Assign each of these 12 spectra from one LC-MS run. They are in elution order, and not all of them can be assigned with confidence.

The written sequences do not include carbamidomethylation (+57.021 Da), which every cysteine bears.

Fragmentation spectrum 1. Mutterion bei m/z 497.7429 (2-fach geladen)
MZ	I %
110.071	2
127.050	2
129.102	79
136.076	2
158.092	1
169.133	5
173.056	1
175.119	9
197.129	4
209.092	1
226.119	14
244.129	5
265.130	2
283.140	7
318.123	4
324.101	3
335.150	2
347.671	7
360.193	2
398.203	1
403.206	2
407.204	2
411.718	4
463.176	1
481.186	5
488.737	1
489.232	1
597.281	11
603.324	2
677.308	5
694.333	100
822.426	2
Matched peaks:
136.076  imm(Y)
158.092  y1-NH3
169.133  internal PV-CO
173.056  b2
175.119  y1
197.129  internal PV
244.129  internal DK
283.140  b3-H2O
318.123  y2-NH3
324.101  internal YC
335.150  y2
347.671  y5^2+
360.193  internal PVY
398.203  b4
403.206  y6-NH3^2+
411.718  y6^2+
481.186  y3-NH3
488.737  p-H2O^2+
489.232  p-NH3^2+
597.281  y4
677.308  y5-NH3
694.333  y5
822.426  y6
Proposed sequence: GDKPVYCR - 99%
Monoisotopic mass: 993.4702 Da
Backbone bonds with an ion: 5 of 7
Termini: one end was not made by the enzyme

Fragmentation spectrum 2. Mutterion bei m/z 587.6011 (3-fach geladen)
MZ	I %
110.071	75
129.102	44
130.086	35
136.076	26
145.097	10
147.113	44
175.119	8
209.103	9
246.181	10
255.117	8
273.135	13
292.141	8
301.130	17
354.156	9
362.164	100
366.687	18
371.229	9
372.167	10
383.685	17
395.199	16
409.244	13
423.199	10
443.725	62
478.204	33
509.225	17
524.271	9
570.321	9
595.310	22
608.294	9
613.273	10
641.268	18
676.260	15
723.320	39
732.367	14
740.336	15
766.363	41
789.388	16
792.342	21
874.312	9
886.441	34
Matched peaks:
110.071  imm(H)
129.102  y1-H2O
130.086  y1-NH3
136.076  imm(Y)
145.097  a2
147.113  y1
366.687  y6^2+
423.199  internal VADH
478.204  internal DPHQ
732.367  y6
Proposed sequence: TADPHQSEYVADHYK - 50%

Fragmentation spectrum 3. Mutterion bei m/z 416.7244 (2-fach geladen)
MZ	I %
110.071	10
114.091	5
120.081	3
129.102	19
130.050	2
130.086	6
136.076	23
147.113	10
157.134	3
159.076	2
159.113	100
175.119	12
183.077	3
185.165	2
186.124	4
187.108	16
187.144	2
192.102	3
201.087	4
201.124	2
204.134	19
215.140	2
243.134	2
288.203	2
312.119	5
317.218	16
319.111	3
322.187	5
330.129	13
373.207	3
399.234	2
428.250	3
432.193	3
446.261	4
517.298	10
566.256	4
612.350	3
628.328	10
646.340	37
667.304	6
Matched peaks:
129.102  y1-H2O
130.086  y1-NH3
147.113  y1
159.113  a2
183.077  internal EA-H2O
186.124  y2-H2O
187.108  b2
201.087  internal EA
204.134  y2
215.140  internal EL-CO
243.134  internal EL
312.119  internal EAE-H2O
317.218  y3
330.129  internal EAE
373.207  y7^2+
428.250  y4-H2O
446.261  y4
517.298  y5
628.328  y6-H2O
646.340  y6
Proposed sequence: SVEAELGK - 99%
Monoisotopic mass: 831.4338 Da
Backbone bonds with an ion: 7 of 7
Termini: one end was not made by the enzyme

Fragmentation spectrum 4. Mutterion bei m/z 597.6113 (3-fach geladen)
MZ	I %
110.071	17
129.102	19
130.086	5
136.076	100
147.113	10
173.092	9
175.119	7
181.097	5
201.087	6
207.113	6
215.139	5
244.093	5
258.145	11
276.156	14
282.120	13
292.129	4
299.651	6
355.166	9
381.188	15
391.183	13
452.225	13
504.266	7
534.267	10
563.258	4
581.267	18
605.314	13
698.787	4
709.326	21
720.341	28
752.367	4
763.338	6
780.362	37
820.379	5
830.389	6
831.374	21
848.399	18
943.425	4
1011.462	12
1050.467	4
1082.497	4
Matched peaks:
110.071  imm(H)
129.102  y1-H2O
130.086  y1-NH3
136.076  imm(Y)
147.113  y1
173.092  internal AE-CO
201.087  internal AE
215.139  internal TL
244.093  internal QD
258.145  y2-H2O
276.156  y2
282.120  b3
292.129  internal YQ
355.166  b7^2+
381.188  b4
391.183  y3
452.225  b5
504.266  y4
563.258  b6-H2O
581.267  b6
605.314  y5
709.326  b7
720.341  y6
752.367  a8
763.338  b8-NH3
780.362  b8
830.389  y7-H2O
831.374  y7-NH3
848.399  y7
943.425  b9
1011.462  y8
1082.497  y9
Proposed sequence: SGHVAEQAYQDTLDEK - 99%
Monoisotopic mass: 1789.8119 Da
Backbone bonds with an ion: 13 of 15
Termini: one end was not made by the enzyme

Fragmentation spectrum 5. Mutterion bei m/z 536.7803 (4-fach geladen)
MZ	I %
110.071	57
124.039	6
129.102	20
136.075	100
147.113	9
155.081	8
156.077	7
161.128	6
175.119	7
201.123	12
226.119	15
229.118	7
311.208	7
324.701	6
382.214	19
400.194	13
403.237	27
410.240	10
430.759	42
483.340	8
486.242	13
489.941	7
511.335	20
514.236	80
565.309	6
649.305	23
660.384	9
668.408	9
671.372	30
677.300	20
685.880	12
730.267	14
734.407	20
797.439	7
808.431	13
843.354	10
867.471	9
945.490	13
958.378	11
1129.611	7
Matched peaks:
110.071  imm(H)
129.102  y1-H2O
136.075  imm(Y)
147.113  y1
155.081  internal PG
226.119  internal PGA
400.194  b3
410.240  internal PGAIA
486.242  a4
489.941  y14^3+
514.236  b4
565.309  y10^2+
649.305  a5
671.372  y6
677.300  b5
685.880  y13^2+
734.407  y14^2+
808.431  y7
945.490  y8
1129.611  y10
Proposed sequence: RDQNYPGAIAIHHPNVAE[+14.0157]K - 85%
Monoisotopic mass: 2143.0923 Da
Backbone bonds with an ion: 9 of 18
Taxon: Achromobacter lyticus

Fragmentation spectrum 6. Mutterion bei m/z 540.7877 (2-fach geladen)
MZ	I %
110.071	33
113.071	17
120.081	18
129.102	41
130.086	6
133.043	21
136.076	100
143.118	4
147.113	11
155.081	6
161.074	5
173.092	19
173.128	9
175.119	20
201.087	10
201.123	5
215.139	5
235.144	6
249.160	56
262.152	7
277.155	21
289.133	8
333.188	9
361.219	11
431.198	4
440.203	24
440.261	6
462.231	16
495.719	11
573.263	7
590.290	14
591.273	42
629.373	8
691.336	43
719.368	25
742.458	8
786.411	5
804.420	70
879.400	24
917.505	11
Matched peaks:
136.076  imm(Y)
175.119  y1
215.139  internal LT
249.160  a2
262.152  y2
277.155  b2
361.219  y3
573.263  y5-NH3
590.290  y5
691.336  y6
786.411  y7-H2O
804.420  y7
917.505  y8
Proposed sequence: YLLTNDVSR - 99%
Monoisotopic mass: 1079.5611 Da
Backbone bonds with an ion: 7 of 8
Termini: one end was not made by the enzyme

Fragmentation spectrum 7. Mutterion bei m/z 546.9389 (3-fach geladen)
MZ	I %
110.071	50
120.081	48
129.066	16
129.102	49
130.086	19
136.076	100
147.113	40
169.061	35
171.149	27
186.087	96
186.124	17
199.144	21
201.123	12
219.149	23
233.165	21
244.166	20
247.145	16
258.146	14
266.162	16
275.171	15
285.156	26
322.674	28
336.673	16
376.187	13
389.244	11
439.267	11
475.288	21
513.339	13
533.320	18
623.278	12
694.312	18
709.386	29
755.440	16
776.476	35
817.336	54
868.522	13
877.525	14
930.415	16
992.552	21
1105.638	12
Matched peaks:
129.102  y1-H2O
130.086  y1-NH3
136.076  imm(Y)
147.113  y1
258.146  y2-NH3
275.171  y2
475.288  y4
709.386  y6
817.336  b6
930.415  b7
Proposed sequence: KWEEEDIYATVQK - 90%
Monoisotopic mass: 1637.7937 Da
Backbone bonds with an ion: 5 of 12
Termini: one end was not made by the enzyme

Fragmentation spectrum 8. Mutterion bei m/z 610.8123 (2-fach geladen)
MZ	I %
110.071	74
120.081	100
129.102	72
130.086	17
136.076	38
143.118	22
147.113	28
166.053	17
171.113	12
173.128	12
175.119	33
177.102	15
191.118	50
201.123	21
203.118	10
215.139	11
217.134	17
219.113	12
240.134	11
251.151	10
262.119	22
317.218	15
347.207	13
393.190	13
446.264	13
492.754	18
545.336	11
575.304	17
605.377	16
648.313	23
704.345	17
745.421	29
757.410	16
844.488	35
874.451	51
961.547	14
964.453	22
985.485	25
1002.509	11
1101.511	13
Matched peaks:
120.081  imm(F)
129.102  y1-H2O
130.086  y1-NH3
147.113  y1
191.118  a2
219.113  b2
317.218  y3
446.264  y4
492.754  y9-H2O^2+
575.304  y5
704.345  y6
874.451  y8
985.485  y9-NH3
1002.509  y9
Proposed sequence: AFQGLEEEGLK - 99%
Monoisotopic mass: 1219.6085 Da
Backbone bonds with an ion: 7 of 10
Termini: one end was not made by the enzyme

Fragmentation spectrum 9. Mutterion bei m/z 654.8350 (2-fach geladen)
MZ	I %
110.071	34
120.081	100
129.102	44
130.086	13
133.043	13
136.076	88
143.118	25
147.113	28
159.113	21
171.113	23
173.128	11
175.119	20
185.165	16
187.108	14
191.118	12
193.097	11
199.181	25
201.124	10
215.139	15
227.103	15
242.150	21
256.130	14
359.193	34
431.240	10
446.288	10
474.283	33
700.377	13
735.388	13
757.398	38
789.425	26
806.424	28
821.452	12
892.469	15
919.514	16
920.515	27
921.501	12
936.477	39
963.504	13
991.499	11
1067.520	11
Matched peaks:
136.076  imm(Y)
143.118  a2
171.113  b2
175.119  y1
242.150  b3
821.452  y7
936.477  y8
1067.520  y9
Proposed sequence: GLAMN[+0.9840]GAEIIYR - 85%
Monoisotopic mass: 1307.6544 Da
Backbone bonds with an ion: 5 of 11

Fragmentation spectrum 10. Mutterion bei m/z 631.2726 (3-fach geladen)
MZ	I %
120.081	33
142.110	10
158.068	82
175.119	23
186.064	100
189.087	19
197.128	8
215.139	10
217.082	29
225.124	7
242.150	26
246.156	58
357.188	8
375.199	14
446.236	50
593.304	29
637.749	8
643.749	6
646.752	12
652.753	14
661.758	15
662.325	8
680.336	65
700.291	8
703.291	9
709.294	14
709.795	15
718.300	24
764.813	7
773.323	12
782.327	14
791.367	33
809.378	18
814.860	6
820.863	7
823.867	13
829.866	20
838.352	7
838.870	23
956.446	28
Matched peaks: no ion series assigned
Proposed sequence: not identified

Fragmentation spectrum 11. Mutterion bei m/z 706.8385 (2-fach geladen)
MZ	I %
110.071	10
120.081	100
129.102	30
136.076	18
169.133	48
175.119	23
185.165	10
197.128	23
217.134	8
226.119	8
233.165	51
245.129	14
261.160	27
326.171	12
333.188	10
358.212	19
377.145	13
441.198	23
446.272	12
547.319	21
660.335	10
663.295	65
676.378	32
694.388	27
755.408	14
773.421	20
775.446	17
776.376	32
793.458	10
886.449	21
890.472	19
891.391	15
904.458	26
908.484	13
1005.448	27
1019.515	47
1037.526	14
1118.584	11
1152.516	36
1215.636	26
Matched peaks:
120.081  imm(F)
175.119  y1
233.165  a2
261.160  b2
326.171  internal DLP
377.145  internal FND
663.295  y5
776.376  y6
1005.448  y8
1152.516  y9
Proposed sequence: FLFNDLPMMER - 99%
Monoisotopic mass: 1411.6628 Da
Backbone bonds with an ion: 5 of 10
Termini: one end was not made by the enzyme

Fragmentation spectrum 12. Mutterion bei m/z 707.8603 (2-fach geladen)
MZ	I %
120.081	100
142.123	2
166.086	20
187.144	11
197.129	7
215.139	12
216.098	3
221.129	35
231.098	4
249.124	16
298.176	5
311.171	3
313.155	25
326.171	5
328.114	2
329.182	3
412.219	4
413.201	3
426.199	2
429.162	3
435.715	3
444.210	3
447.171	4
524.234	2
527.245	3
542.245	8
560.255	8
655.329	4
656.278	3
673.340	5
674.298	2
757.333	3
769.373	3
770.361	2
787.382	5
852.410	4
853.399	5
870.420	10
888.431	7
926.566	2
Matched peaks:
120.081  imm(F)
166.086  y1
187.144  a2
197.129  b2-H2O
215.139  b2
216.098  internal NT
221.129  internal TF-CO
231.098  internal TE
249.124  internal TF
311.171  internal LNT-H2O
313.155  y2
326.171  b3-H2O
329.182  internal LNT
444.210  internal TDLN
447.171  internal TETD
542.245  b5-H2O
560.255  b5
655.329  b6-H2O
673.340  b6
769.373  b7-H2O
770.361  b7-NH3
787.382  b7
870.420  b8-H2O
888.431  b8
Proposed sequence: LTETDLNTITFF - 99%
Monoisotopic mass: 1413.7028 Da
Backbone bonds with an ion: 7 of 11
Termini: one end was not made by the enzyme

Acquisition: Digestion of the proteins employed trypsin. MS2 spectra: HCD, acquired on Orbitrap Exploris 480.